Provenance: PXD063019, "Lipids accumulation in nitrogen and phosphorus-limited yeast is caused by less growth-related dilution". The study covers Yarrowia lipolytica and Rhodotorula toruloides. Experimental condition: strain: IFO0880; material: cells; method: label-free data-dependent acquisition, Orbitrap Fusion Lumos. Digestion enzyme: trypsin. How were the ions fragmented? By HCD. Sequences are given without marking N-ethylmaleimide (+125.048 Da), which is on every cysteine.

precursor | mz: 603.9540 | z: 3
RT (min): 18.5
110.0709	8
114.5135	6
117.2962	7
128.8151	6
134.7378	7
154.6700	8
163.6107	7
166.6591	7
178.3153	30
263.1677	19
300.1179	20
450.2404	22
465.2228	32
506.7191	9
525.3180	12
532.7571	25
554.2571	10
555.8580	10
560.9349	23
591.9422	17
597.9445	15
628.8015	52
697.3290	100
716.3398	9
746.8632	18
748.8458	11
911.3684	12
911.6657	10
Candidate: [Acetyl]-SSTVHANGDASSEPPRR
Certainty: 0.90
Modified residues: acetylation on the N-terminus; Elemental formula: C72H116N26O29; Error: +0.0 ppm; Bonds covered: 6 of 16; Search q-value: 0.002; Species: Rhodotorula toruloides; Neutral mass: 1808.840 Da; Residues the ladder does not order: S2-T3, A6-D9, A10-E13, P14-R17
Assignments: immonium H = 110.07, y4²⁺ = 263.17, b3-H2O = 300.12, y8²⁺ = 450.24, y4 = 525.32, b5 = 554.26, y16³⁺ = 560.93, prec-H2O³⁺ = 597.94, y12²⁺ = 628.80, y13²⁺ = 697.33, y14²⁺ = 746.86, b9 = 911.37